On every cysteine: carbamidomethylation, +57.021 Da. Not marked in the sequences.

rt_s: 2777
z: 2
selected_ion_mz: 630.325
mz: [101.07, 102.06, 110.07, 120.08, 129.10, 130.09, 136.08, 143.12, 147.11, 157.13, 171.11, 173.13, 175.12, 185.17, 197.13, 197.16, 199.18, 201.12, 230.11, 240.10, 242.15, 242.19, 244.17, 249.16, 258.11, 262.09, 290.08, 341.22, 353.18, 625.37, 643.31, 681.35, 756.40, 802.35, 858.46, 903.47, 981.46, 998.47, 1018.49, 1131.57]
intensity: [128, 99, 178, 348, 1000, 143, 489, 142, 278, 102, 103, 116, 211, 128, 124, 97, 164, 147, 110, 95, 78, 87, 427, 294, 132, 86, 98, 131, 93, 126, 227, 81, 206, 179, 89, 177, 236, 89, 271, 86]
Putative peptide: QEVFMANPVPK
Probability correct: 99%
Elemental formula: C57H90N14O16S | Calculated monoisotopic mass: 1258.6380 Da | Share of listed intensity explained: 49% | Backbone bonds with an ion: 7 of 10 | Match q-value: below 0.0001 | Source protein: Dehydrogenase/reductase SDR family member 7C (Dhrs7c, Q8CHS7) | Protein positions: 270-280 | Organism: Mus musculus
Interpreted peaks: 147.11 [y1]; 244.17 [y2]; 625.37 [y6]; 756.40 [y7]; 903.47 [y8]; 1131.57 [y10]; 258.11 [b2]; 129.10 [y1-H2O]; 130.09 [y1-NH3]; 240.10 [b2-H2O]; 802.35 [b7-H2O]; 998.47 [b9-H2O]; 101.07 [a1]; 230.11 [a2]; 102.06 [imm. E]; 120.08 [imm. F]

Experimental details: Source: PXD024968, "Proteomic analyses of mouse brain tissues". The biological material was derived from Mus musculus. Proteolytic enzyme: trypsin. Acquisition details: instrument Q Exactive HF, fragmentation HCD.